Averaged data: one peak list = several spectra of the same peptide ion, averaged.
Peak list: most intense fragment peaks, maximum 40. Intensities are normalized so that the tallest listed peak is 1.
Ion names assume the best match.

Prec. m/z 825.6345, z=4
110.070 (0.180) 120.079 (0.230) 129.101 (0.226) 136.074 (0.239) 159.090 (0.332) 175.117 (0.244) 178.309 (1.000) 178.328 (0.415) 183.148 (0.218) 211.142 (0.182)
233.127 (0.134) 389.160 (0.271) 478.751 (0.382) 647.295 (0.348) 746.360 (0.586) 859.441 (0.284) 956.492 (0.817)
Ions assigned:
* 956.49 = y8
* 746.36 = y6
* 478.75 = y8(2+)
* 647.30 = y5
* 159.09 = immonium W
* 859.44 = y7
* 389.16 = b3
* 175.12 = y1
* 136.07 = immonium Y
* 183.15 = int. PL-CO
* 211.14 = int. PL
* 110.07 = immonium H
ID: MAWLATQENGEQVEHEETPYPLVDDLER (60%)

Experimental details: The sample is from Escherichia coli. Fragmentation by HCD.